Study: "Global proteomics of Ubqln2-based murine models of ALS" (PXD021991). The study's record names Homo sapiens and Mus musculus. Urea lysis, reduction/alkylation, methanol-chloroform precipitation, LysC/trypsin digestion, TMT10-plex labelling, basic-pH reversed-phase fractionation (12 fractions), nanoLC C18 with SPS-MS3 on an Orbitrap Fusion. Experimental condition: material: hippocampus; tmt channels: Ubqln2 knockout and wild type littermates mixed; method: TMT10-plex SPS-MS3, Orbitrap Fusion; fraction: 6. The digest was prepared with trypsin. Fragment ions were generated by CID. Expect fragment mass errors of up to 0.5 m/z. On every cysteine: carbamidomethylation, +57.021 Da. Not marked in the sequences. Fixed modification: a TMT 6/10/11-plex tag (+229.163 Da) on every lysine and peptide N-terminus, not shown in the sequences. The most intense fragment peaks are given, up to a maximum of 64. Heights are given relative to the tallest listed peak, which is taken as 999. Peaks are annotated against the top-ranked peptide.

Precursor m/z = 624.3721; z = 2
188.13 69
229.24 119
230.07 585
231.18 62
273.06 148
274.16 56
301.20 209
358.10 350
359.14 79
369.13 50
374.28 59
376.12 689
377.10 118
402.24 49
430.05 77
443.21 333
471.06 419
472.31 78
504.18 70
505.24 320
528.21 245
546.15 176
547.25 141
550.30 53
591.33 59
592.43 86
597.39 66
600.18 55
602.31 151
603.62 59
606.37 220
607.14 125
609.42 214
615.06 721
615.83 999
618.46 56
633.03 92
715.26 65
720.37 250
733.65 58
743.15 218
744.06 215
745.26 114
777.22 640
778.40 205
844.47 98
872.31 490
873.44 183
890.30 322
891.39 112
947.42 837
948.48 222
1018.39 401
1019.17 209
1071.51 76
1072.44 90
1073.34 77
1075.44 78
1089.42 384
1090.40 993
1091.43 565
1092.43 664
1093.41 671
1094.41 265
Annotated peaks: 947.42: y7; 376.12: y1; 777.22: y5; 872.31: b7; 471.06: b3; 358.10: b2; 443.21: a3; 890.30: y6; 505.24: y2; 720.37: y4; 528.21: b4; 948.48: y7 iso1; 743.15: b6; 301.20: b1; 778.40: y5 iso1; 873.44: b7 iso1; 273.06: a1; 377.10: y1 iso1; 891.39: y6 iso1; 633.03: y3; 597.39: b5-H2O; 715.26: a6
Proposed peptide: AGLGSQEK
How sure: near certain
Competing matches: none in contention
PTMs: only the fixed ones
Backbone bonds with an ion: 7 of 7
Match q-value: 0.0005
Precursor neutral mass: 1246.730 Da
Stretches of unproven order: none